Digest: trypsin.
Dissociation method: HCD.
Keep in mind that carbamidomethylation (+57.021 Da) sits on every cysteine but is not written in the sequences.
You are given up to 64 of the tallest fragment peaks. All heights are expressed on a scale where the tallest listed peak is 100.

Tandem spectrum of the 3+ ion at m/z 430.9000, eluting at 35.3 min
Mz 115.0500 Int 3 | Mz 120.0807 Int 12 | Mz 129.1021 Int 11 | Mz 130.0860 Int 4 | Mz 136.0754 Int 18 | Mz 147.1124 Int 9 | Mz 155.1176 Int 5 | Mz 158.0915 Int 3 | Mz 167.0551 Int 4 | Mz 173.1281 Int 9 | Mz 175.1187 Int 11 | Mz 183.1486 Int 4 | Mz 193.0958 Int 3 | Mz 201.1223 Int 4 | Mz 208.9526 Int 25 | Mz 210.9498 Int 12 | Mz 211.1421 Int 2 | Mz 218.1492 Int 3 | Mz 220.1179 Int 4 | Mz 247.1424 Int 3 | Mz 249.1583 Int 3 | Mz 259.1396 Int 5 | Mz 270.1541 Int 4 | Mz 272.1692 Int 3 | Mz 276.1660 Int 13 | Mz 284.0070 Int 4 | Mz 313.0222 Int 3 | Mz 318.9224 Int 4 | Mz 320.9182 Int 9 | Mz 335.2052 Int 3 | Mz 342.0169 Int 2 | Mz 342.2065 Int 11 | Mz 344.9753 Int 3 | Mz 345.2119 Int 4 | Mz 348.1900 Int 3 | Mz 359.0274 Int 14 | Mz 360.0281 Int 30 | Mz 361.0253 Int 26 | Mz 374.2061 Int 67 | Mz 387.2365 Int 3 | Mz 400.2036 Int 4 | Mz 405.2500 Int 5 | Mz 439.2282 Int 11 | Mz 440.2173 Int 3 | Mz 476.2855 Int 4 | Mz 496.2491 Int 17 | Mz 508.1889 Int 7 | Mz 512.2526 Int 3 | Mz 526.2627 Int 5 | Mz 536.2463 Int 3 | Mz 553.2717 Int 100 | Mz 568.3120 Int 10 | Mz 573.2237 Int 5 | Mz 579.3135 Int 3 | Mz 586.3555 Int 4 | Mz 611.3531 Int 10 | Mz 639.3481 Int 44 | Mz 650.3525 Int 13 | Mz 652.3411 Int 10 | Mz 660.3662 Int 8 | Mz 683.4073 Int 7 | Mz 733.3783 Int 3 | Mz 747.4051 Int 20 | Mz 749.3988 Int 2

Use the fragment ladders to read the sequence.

The precursor, m/z 430.9000 with charge state 3+, has neutral mass 1289.678 Da.

y ions in order from the C-terminus, measured from water plus a proton (19.018):
y1 175.1187: +156.1009 = R
y2 276.1660: +101.0473 = T
y3 439.2282: +163.0622 = Y
y4 496.2491: +57.0209 = G
y5 553.2717: +57.0226 = G
y6 652.3411: +99.0694 = V
Step from the last y ion to MH+: 638.34 = an open gap

Series: b; read from: N-terminus; start: a proton (1.007):
b 405.2500: +404.2427 = an open gap
b 568.3120: +163.0620 = Y
b 639.3481: +71.0361 = A

Together the steps give {404.2427}YAVGGYTR, with each open stretch written as its mass.

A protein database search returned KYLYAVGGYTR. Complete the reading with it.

KYL weighs 404.242, for the gap of 404.2427.
Calculated mass 1289.677 Da; observed 1289.678 Da.

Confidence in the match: 99%
Identified fragments:
- 553.27: y5+
- 639.35: b5+
- 136.08: imm. Y
- 496.25: y4+
- 276.17: y2+
- 175.12: y1+
- 439.23: y3+
- 652.34: y6+
- 611.35: a5+
- 568.31: b4+
- 259.14: y2-NH3+
- 405.25: b3+
- 220.12: y3++
- 387.24: b3-H2O+
- 348.19: LYA internal
- 536.25: y5-NH3+
- 440.22: YLY internal
- 158.09: y1-NH3+